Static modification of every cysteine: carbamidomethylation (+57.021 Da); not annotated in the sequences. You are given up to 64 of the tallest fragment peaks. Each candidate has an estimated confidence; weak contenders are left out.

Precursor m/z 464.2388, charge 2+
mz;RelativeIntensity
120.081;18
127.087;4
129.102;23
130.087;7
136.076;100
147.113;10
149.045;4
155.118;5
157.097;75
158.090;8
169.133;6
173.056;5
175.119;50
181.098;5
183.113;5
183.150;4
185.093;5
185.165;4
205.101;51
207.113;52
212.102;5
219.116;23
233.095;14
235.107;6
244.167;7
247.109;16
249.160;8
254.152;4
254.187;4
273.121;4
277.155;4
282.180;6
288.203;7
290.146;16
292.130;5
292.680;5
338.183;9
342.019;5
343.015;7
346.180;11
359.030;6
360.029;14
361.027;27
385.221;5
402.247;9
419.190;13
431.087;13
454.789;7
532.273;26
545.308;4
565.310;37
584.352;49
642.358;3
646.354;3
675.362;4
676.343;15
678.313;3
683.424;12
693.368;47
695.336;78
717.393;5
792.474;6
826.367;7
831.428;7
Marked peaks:
136.076  imm. Y
207.113  a2
175.119  y1
693.368  y5
565.310  y4
676.343  y5-NH3
402.247  y3
158.090  y1-NH3
288.203  y2
235.107  b2
385.221  y3-NH3
Candidate: AYQYNLR, confident, 98%
Monoisotopic mass: 926.4610 Da
Backbone bonds with an ion: 5 of 6
Stretches of unproven order: A1-Y2

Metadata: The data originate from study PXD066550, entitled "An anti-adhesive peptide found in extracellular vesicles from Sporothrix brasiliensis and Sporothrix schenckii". The sample is from Sporothrix sp. Protease used: trypsin. Measured on Orbitrap Exploris 480 (HCD).